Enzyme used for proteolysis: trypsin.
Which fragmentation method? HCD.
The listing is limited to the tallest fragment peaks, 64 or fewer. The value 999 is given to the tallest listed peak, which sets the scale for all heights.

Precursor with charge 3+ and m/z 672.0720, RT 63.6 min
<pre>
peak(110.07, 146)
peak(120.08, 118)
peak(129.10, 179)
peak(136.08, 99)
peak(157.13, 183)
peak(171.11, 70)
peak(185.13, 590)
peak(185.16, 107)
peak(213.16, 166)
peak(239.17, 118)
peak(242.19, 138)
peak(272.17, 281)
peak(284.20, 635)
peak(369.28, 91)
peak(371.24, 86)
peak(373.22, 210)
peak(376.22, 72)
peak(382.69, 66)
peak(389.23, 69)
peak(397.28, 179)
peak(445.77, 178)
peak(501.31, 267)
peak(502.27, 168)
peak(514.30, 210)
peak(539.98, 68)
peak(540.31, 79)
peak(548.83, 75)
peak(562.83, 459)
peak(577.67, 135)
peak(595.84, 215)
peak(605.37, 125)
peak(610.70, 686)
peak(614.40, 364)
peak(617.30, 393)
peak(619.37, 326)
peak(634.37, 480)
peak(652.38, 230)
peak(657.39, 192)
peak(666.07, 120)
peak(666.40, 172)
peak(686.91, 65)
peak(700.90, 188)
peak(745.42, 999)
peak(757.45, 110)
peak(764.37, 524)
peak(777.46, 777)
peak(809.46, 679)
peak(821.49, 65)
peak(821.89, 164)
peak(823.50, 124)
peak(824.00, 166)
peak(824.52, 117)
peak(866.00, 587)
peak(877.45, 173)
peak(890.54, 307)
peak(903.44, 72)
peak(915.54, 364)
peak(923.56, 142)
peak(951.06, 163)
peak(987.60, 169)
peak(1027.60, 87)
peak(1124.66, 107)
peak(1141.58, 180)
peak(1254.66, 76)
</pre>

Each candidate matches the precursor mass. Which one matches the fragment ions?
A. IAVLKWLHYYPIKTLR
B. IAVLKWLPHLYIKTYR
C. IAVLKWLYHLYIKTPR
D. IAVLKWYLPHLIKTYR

Candidate C. Matched b and y ions per candidate: 14 for A, 10 for B, 27 for C and 12 for D.

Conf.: 0.99
Assigned peaks:
y2 272.17
y3 373.22
y4 501.31
y5 614.40
y6 777.46
y6++ 389.23
y7 890.54
y7++ 445.77
y8 1027.60
y8++ 514.30
y9++ 595.84
y10++ 652.38
y11++ 745.42
y12++ 809.46
y13++ 866.00
y13+++ 577.67
y14++ 915.54
y14+++ 610.70
y15++ 951.06
y15+++ 634.37
b2 185.13
b3 284.20
b4 397.28
b8 987.60
b9 1124.66
b9++ 562.83
b10++ 619.37
b11++ 700.90
b12++ 757.45
b13++ 821.49
a2 157.13
a4 369.28
parent-H2O+++ 666.07
parent-NH3+++ 666.40
internal-AV 171.11
internal-VL-CO 185.16
internal-VL 213.16
internal-LK 242.19
immonium H 110.07
immonium Y 136.08